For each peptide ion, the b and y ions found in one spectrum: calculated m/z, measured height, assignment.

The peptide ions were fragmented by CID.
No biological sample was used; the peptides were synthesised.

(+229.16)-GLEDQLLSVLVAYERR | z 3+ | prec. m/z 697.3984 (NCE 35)
m=230.635 i=6 "y3++"
m=287.192 i=5 "b1+"
m=312.167 i=3 "y4++"
m=331.220 i=29 "y2+"
m=347.685 i=3 "y5++"
m=397.219 i=4 "y6++"
m=400.276 i=13 "b2+"
m=453.761 i=7 "y7++"
m=460.263 i=3 "y3+"
m=503.296 i=5 "y8++"
m=529.318 i=23 "b3+"
m=546.812 i=8 "y9++"
m=603.354 i=10 "y10++"
m=623.326 i=11 "y4+"
m=644.345 i=67 "b4+"
m=659.896 i=11 "y11++"
m=723.925 i=89 "y12++"
m=772.404 i=94 "b5+"
m=781.438 i=24 "y13++"
m=793.432 i=17 "y6+"
m=845.960 i=15 "y14++"
m=885.488 i=64 "b6+"
m=902.502 i=12 "y15++"
m=906.516 i=12 "y7+"
m=958.538 i=100 "b15++"
m=998.572 i=18 "b7+"
m=1005.584 i=3 "y8+"
m=1085.604 i=12 "b8+"
m=1092.616 i=7 "y9+"
m=1184.672 i=9 "b9+"
m=1205.700 i=2 "y10+"
m=1297.756 i=6 "b10+"
m=1396.825 i=4 "b11+"
m=1467.862 i=3 "b12+"
m=1759.968 i=3 "b14+"

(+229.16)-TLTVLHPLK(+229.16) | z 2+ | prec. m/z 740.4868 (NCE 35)
m=331.218 i=6 "b1+"
m=376.276 i=25 "y1+"
m=444.302 i=7 "b2+"
m=447.784 i=4 "b6++"
m=489.360 i=13 "y2+"
m=518.839 i=1 "y7++"
m=545.350 i=17 "b3+"
m=552.853 i=2 "b8++"
m=575.381 i=2 "y8++"
m=586.413 i=100 "y3+"
m=644.418 i=33 "b4+"
m=723.471 i=28 "y4+"
m=757.502 i=51 "b5+"
m=836.556 i=23 "y5+"
m=894.561 i=53 "b6+"
m=935.624 i=10 "y6+"
m=991.614 i=2 "b7+"
m=1036.672 i=14 "y7+"
m=1104.698 i=12 "b8+"
m=1149.756 i=7 "y8+"

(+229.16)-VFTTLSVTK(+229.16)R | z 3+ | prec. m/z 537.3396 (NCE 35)
m=175.119 i=22 "y1+"
m=266.692 i=3 "y2++"
m=317.216 i=7 "y3++"
m=329.239 i=19 "b1+"
m=366.750 i=6 "y4++"
m=410.266 i=4 "y5++"
m=466.808 i=8 "y6++"
m=476.307 i=12 "b2+"
m=517.332 i=20 "y7++"
m=532.377 i=2 "y2+"
m=567.856 i=15 "y8++"
m=577.355 i=10 "b3+"
m=633.424 i=8 "y3+"
m=641.390 i=100 "y9++"
m=678.402 i=28 "b4+"
m=718.450 i=70 "b9++"
m=732.493 i=5 "y4+"
m=791.486 i=12 "b5+"
m=819.525 i=9 "y5+"
m=878.518 i=13 "b6+"
m=932.609 i=3 "y6+"
m=977.587 i=2 "b7+"
m=1033.657 i=3 "y7+"
m=1078.635 i=3 "b8+"
m=1134.704 i=2 "y8+"
m=1281.773 i=2 "y9+"

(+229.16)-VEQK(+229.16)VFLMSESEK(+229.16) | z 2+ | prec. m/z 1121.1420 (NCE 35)
m=329.239 i=3 "b1+"
m=376.276 i=21 "y1+"
m=458.281 i=12 "b2+"
m=505.318 i=6 "y2+"
m=586.340 i=7 "b3+"
m=592.350 i=35 "y3+"
m=595.371 i=6 "b6++"
m=651.913 i=4 "b7++"
m=717.433 i=3 "b8++"
m=721.393 i=8 "y4+"
m=760.949 i=2 "b9++"
m=808.425 i=39 "y5+"
m=825.470 i=6 "b10++"
m=828.476 i=7 "y10++"
m=868.987 i=4 "b11++"
m=892.505 i=25 "y11++"
m=933.508 i=8 "b12++"
m=939.465 i=36 "y6+"
m=943.598 i=41 "b4+"
m=957.026 i=25 "y12++"
m=1042.666 i=100 "b5+"
m=1052.550 i=29 "y7+"
m=1189.734 i=31 "b6+"
m=1199.618 i=52 "y8+"
m=1298.686 i=24 "y9+"
m=1302.819 i=34 "b7+"
m=1433.859 i=27 "b8+"
m=1520.891 i=7 "b9+"
m=1649.934 i=24 "b10+"
m=1655.944 i=8 "y10+"
m=1736.966 i=6 "b11+"
m=1784.003 i=6 "y11+"
m=1866.008 i=19 "b12+"
m=1913.045 i=11 "y12+"

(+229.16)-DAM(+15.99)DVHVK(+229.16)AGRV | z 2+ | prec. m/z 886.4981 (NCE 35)
m=547.853 i=25 "y8++"
m=678.297 i=38 "b4+"
m=714.403 i=100 "y11++"
m=759.504 i=25 "y5+"
m=827.959 i=25 "b11++"
m=995.631 i=12 "y7+"
m=1094.700 i=75 "y8+"

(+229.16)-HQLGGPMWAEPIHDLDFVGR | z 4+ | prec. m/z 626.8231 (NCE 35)
m=184.118 i=1 "b1++"
m=232.140 i=2 "y2+"
m=248.147 i=14 "b2++"
m=304.690 i=9 "b3++"
m=331.209 i=2 "y3+"
m=333.200 i=9 "b4++"
m=353.698 i=2 "y6++"
m=361.711 i=24 "b5++"
m=367.229 i=18 "b1+"
m=410.237 i=21 "b6++"
m=411.211 i=10 "y7++"
m=433.223 i=2 "y11+++"
m=456.902 i=2 "y12+++"
m=475.758 i=34 "b7++"
m=478.277 i=13 "y4+"
m=479.741 i=35 "y8++"
m=495.288 i=20 "b2+"
m=518.928 i=9 "y13+++"
m=536.283 i=3 "y9++"
m=561.959 i=4 "b13+++"
m=562.608 i=6 "y14+++"
m=568.797 i=32 "b8++"
m=584.809 i=51 "y10++"
m=593.304 i=9 "y5+"
m=594.959 i=65 "y15+++"
m=600.301 i=11 "b14+++"
m=604.316 i=45 "b9++"
m=608.372 i=31 "b3+"
m=613.966 i=17 "y16+++"
m=632.974 i=2 "y17+++"
m=637.996 i=1 "b15+++"
m=649.330 i=8 "y11++"
m=665.393 i=18 "b4+"
m=668.837 i=23 "b10++"
m=670.668 i=6 "y18+++"
m=676.338 i=11 "b16+++"
m=684.849 i=61 "y12++"
m=706.388 i=8 "y6+"
m=713.354 i=4 "y19+++"
m=717.364 i=5 "b11++"
m=722.415 i=44 "b5+"
m=725.361 i=6 "b17+++"
m=758.384 i=2 "b18+++"
m=773.906 i=8 "b12++"
m=777.391 i=4 "b19+++"
m=777.889 i=100 "y13++"
m=819.467 i=2 "b6+"
m=821.415 i=14 "y7+"
m=842.435 i=3 "b13++"
m=843.409 i=20 "y14++"
m=891.935 i=34 "y15++"
m=920.446 i=13 "y16++"
m=948.957 i=58 "y17++"
m=950.508 i=24 "b7+"
m=958.474 i=6 "y8+"
m=1005.499 i=7 "y18++"
m=1014.004 i=1 "b16++"
m=1087.538 i=1 "b17++"
m=1168.611 i=6 "y10+"

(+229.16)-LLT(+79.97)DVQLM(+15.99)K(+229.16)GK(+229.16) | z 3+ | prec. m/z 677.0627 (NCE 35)
m=343.254 i=17 "b1+"
m=376.276 i=27 "y1+"
m=395.781 i=6 "y3++"
m=433.297 i=10 "y2+"
m=456.338 i=15 "b2+"
m=469.299 i=8 "y4++"
m=525.841 i=22 "y5++"
m=589.870 i=22 "y6++"
m=637.352 i=64 "b3+"
m=639.404 i=100 "y7++"
m=696.918 i=92 "y8++"
m=752.379 i=42 "b4+"
m=787.425 i=6 "y9++"
m=790.555 i=5 "y3+"
m=798.945 i=5 "b9++"
m=827.456 i=3 "b10++"
m=843.967 i=8 "y10++"
m=851.448 i=18 "b5+"
m=937.591 i=19 "y4+"
m=979.506 i=11 "b6+"
m=1050.675 i=3 "y5+"
m=1092.590 i=2 "b7+"
m=1178.733 i=4 "y6+"

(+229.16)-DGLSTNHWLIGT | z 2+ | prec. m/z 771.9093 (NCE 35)
m=345.197 i=4 "b1+"
m=477.746 i=15 "b7++"
m=571.304 i=46 "y10++"
m=589.334 i=1 "y5+"
m=599.814 i=2 "y11++"
m=627.327 i=100 "b9++"
m=683.869 i=52 "b10++"
m=703.382 i=5 "b5+"
m=712.380 i=34 "b11++"
m=726.393 i=5 "y6+"
m=817.425 i=4 "b6+"
m=954.484 i=10 "b7+"
m=1140.564 i=3 "b8+"
m=1141.600 i=1 "y10+"
m=1198.621 i=2 "y11+"

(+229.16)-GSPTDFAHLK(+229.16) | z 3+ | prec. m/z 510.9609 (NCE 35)
m=313.713 i=76 "y3++"
m=349.232 i=10 "y4++"
m=374.224 i=4 "b2+"
m=376.276 i=88 "y1+"
m=422.766 i=56 "y5++"
m=471.276 i=1 "b3+"
m=480.279 i=3 "y6++"
m=489.360 i=100 "y2+"
m=521.761 i=59 "b8++"
m=572.324 i=3 "b4+"
m=578.303 i=28 "b9++"
m=579.329 i=6 "y8++"
m=622.845 i=1 "y9++"
m=626.419 i=35 "y3+"
m=687.351 i=94 "b5+"
m=697.456 i=6 "y4+"
m=834.419 i=13 "b6+"
m=844.524 i=1 "y5+"
m=905.457 i=59 "b7+"

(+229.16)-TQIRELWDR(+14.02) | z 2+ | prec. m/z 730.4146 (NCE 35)
m=331.218 i=3 "b1+"
m=429.256 i=1 "b5++"
m=459.276 i=2 "b2+"
m=485.798 i=1 "b6++"
m=490.241 i=1 "y3+"
m=565.309 i=2 "y8++"
m=572.361 i=2 "b3+"
m=578.837 i=2 "b7++"
m=603.325 i=9 "y4+"
m=636.351 i=46 "b8++"
m=857.504 i=7 "b5+"
m=970.588 i=2 "b6+"
m=1156.668 i=2 "b7+"
m=1271.695 i=100 "b8+"

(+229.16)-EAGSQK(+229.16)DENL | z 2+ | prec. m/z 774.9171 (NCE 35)
m=359.213 i=10 "b1+"
m=430.250 i=5 "b2+"
m=487.271 i=3 "b3+"
m=488.269 i=2 "y6++"
m=490.214 i=1 "y4+"
m=530.314 i=7 "b6++"
m=531.785 i=3 "y7++"
m=574.303 i=4 "b4+"
m=587.827 i=100 "b7++"
m=652.348 i=27 "b8++"
m=702.362 i=6 "b5+"
m=709.370 i=71 "b9++"
m=847.472 i=5 "y5+"
m=975.531 i=2 "y6+"
m=1059.620 i=3 "b6+"
m=1062.563 i=3 "y7+"
m=1119.584 i=9 "y8+"
m=1190.621 i=12 "y9+"

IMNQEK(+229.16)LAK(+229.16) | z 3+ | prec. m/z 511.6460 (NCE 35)
m=245.132 i=7 "b2+"
m=359.175 i=6 "b3+"
m=376.276 i=88 "y1+"
m=447.313 i=83 "y2+"
m=459.331 i=54 "y4++"
m=487.233 i=63 "b4+"
m=523.852 i=35 "y5++"
m=543.813 i=41 "b7++"
m=560.397 i=50 "y3+"
m=579.331 i=41 "b8++"
m=587.882 i=27 "y6++"
m=616.276 i=10 "b5+"
m=644.903 i=100 "y7++"
m=710.423 i=8 "y8++"